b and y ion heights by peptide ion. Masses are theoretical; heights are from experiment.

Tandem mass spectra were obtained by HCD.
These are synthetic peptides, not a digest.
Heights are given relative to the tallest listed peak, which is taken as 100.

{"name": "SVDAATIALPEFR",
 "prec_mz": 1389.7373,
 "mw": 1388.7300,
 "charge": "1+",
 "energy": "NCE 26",
 "mass": [175.119, 302.135, 322.187, 548.283, 661.367, 729.378, 732.404, 842.462, 1088.610, 1203.637],
 "i": [9.0, 2.7, 34.3, 12.2, 5.5, 7.1, 4.5, 6.3, 100.0, 4.1],
 "annotation": ["y1+", "b3+", "y2+", "y4+", "y5+", "b8+", "y6+", "b9+", "y10+", "y11+"]}

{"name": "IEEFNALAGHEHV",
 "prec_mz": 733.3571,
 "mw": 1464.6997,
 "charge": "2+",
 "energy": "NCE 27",
 "mass": [243.134, 255.145, 372.177, 384.188, 417.217, 474.238, 519.245, 521.247, 547.773, 578.268, 612.294, 633.288, 649.305, 674.818, 676.815, 704.325, 762.389, 817.409, 833.426, 888.446, 945.468, 947.469, 1082.526, 1094.538, 1211.569, 1223.580, 1352.623],
 "i": [100.0, 22.0, 68.2, 11.7, 1.7, 7.6, 11.7, 14.1, 18.3, 68.2, 55.5, 8.4, 89.5, 21.4, 39.7, 24.1, 75.2, 6.7, 49.4, 4.4, 1.1, 62.5, 3.0, 44.7, 4.3, 40.2, 7.1],
 "annotation": ["b2+", "y2+", "b3+", "y3+", "y8++", "y9++", "b4+", "y4+", "y10++", "y5+", "y11++", "b5+", "y6+", "b12++", "y12++", "b6+", "y7+", "b7+", "y8+", "b8+", "b9+", "y9+", "b10+", "y10+", "b11+", "y11+", "y12+"]}

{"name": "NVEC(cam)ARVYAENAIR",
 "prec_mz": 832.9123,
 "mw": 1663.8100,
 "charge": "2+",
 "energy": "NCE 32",
 "mass": [175.119, 214.119, 288.203, 343.161, 473.283, 546.301, 653.796, 661.835, 673.363, 689.314, 726.357, 730.330, 775.891, 829.398, 836.426, 935.495, 992.462, 1063.499, 1192.542, 1377.622, 1490.706],
 "i": [100.0, 31.8, 8.8, 21.3, 65.4, 5.9, 10.9, 69.8, 21.0, 25.5, 8.1, 10.8, 8.0, 8.3, 47.3, 43.3, 7.7, 5.5, 42.2, 17.4, 25.0],
 "annotation": ["y1+", "b2+", "y2+", "b3+", "y4+", "y9++", "b11++", "y11++", "y6+", "b12++", "y12++", "b6+", "y13++", "b7+", "y7+", "y8+", "b8+", "b9+", "b10+", "b12+", "b13+"]}

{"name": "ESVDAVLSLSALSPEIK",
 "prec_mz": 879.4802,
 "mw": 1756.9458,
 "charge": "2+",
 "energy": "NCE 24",
 "mass": [147.113, 217.082, 260.197, 316.150, 431.177, 486.292, 502.214, 573.324, 601.283, 686.408, 714.367, 757.445, 801.399, 844.477, 914.483, 957.562, 1001.515, 1044.594, 1072.552, 1157.678, 1185.636, 1256.746, 1272.668, 1327.783, 1442.810],
 "i": [7.9, 3.1, 7.3, 2.2, 6.6, 81.3, 22.5, 59.9, 33.1, 22.9, 18.0, 30.8, 9.3, 80.4, 6.0, 42.6, 6.3, 90.8, 3.4, 100.0, 6.6, 30.8, 8.2, 10.6, 13.0],
 "annotation": ["y1+", "b2+", "y2+", "b3+", "b4+", "y4+", "b5+", "y5+", "b6+", "y6+", "b7+", "y7+", "b8+", "y8+", "b9+", "y9+", "b10+", "y10+", "b11+", "y11+", "b12+", "y12+", "b13+", "y13+", "y14+"]}

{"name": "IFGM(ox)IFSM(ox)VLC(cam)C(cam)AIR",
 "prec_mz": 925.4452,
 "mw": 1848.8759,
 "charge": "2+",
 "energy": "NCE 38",
 "mass": [175.119, 261.160, 318.181, 359.240, 465.217, 519.271, 679.301, 792.385, 891.454, 1272.590],
 "i": [65.3, 37.4, 100.0, 14.0, 35.5, 14.2, 36.2, 29.6, 30.9, 13.9],
 "annotation": ["y1+", "b2+", "b3+", "y3+", "b4+", "y4+", "y5+", "y6+", "y7+", "y10+"]}

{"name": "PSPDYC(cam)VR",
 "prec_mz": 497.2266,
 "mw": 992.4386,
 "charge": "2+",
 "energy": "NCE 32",
 "mass": [175.119, 185.092, 274.187, 299.144, 397.172, 405.184, 434.218, 448.700, 597.281, 712.308, 809.361, 896.393],
 "i": [7.9, 44.4, 1.9, 0.5, 0.8, 82.0, 8.0, 11.6, 41.8, 31.8, 100.0, 29.1],
 "annotation": ["y1+", "b2+", "y2+", "y4++", "b4+", "y6++", "y3+", "y7++", "y4+", "y5+", "y6+", "y7+"]}

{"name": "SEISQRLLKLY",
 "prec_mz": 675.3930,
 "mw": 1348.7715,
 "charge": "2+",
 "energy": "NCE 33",
 "mass": [182.081, 217.082, 295.165, 330.166, 407.725, 423.260, 510.814, 528.314, 567.356, 584.856, 631.877, 701.358, 805.529, 814.442, 927.526, 933.588, 1020.620, 1055.621, 1133.704],
 "i": [29.4, 62.7, 28.9, 7.0, 5.3, 21.1, 3.1, 7.9, 15.4, 100.0, 3.5, 12.5, 5.7, 24.3, 89.0, 5.5, 38.3, 59.2, 16.5],
 "annotation": ["y1+", "b2+", "y2+", "b3+", "b7++", "y3+", "y8++", "b9++", "y9++", "b10++", "y10++", "b6+", "y6+", "b7+", "b8+", "y7+", "y8+", "b9+", "y9+"]}

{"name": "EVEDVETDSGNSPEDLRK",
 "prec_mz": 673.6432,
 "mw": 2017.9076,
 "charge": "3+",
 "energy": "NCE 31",
 "mass": [147.113, 229.118, 303.214, 358.161, 379.214, 416.298, 422.730, 508.262, 531.325, 551.778, 572.256, 609.291, 659.815, 724.337, 757.420, 773.871, 831.384, 844.452, 1015.517, 1102.549, 1217.576, 1318.623],
 "i": [6.5, 6.0, 3.6, 5.6, 11.5, 23.2, 8.8, 9.1, 8.3, 31.2, 3.1, 21.5, 62.0, 100.0, 41.0, 56.9, 80.7, 19.2, 10.8, 14.8, 9.6, 5.6],
 "annotation": ["y1+", "b2+", "y2+", "b3+", "y6++", "y3+", "y7++", "y9++", "y4+", "y10++", "b5+", "y11++", "y12++", "y13++", "y6+", "y14++", "y15++", "y7+", "y9+", "y10+", "y11+", "y12+"]}